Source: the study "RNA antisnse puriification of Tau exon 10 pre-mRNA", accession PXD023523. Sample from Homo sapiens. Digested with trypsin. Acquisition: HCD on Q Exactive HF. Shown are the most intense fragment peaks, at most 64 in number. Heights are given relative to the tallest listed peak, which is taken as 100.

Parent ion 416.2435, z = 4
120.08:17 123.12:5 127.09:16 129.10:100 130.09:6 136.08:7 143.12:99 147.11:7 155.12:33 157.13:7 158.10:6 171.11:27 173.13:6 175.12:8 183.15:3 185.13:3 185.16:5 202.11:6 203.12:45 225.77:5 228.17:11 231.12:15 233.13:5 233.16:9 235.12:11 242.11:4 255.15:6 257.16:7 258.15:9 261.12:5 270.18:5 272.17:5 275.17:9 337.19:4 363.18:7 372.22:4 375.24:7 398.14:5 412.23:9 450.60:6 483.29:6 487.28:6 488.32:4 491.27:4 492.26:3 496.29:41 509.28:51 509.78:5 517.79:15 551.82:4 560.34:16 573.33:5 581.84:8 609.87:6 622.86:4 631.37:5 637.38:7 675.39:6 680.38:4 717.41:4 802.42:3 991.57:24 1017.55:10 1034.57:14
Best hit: GLVMVKPGSIK[Carbamyl]PHQK, tentative; or GLVMVK[Carbamyl]PGSIKPHQK, tentative
Interpreted peaks for the first candidate: {"y1": 147.11, "y2": 275.17, "y3": 412.23, "y4": 509.28, "y4²⁺": 255.15, "y5": 680.38, "y9": 1034.57, "y9²⁺": 517.79, "y10²⁺": 581.84, "y11²⁺": 631.37, "b2": 171.11, "b3": 270.18, "y1-H2O": 129.10, "y1-NH3": 130.09, "y2-H2O": 257.16, "y2-NH3": 258.15, "y4-H2O": 491.27, "y4-NH3": 492.26, "y9-NH3": 1017.55, "y10-NH3²⁺": 573.33, "y11-NH3²⁺": 622.86, "a2": 143.12, "internal-PGS": 242.11, "internal-PHQ": 363.18, "internal-SIK[Carbamyl]": 372.22}